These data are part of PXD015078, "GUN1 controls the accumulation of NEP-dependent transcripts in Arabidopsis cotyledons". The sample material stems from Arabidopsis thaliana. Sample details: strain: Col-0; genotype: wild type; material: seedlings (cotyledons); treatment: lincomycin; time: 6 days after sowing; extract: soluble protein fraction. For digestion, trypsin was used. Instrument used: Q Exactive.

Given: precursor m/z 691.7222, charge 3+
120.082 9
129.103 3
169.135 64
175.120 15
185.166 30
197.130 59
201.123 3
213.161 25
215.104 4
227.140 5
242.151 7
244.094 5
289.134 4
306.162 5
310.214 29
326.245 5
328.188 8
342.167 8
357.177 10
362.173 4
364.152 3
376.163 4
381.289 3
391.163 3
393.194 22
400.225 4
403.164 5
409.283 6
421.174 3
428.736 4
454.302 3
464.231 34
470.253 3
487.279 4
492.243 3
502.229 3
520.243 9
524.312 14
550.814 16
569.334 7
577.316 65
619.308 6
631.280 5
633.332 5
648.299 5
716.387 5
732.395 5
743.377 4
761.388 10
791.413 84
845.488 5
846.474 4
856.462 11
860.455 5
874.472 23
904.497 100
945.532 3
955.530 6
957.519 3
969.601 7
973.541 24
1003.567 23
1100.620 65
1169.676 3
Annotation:
904.497 y8
791.413 y7
1100.620 y10
577.316 y5
169.135 int. VP-28
197.130 int. VP
464.231 y4
185.166 a2
310.214 int. PVL
213.161 b2
973.541 b9
1003.567 y9
874.472 b8
393.194 y3
550.814 y10^2+
175.120 y1
524.312 int. PVLVD
856.462 b8-18
357.177 int. LQD
120.082 immonium F
328.188 int. LVD
569.334 b5
242.151 int. LQ
955.530 b9-18
409.283 int. VPVL
244.094 int. QD
306.162 y2
326.245 b3
376.163 y3-17
846.474 a8
215.104 int. VD
289.134 y2-17
421.174 int. DFTG
454.302 b4
391.163 int. QDF
364.152 int. DFT
Peptide matches:
#1 VILQDFTGVPVLVDLASMR [99%]
Modifications: none
Elemental formula: C94H157N23O27S
Monoisotopic mass: 2072.1340 Da
Mass error: +5.2 ppm
Explained intensity: 86%
Cleavages seen: 14 of 18
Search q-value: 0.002
Stretches of unproven order: V1-I2, F6-G8, V13-D14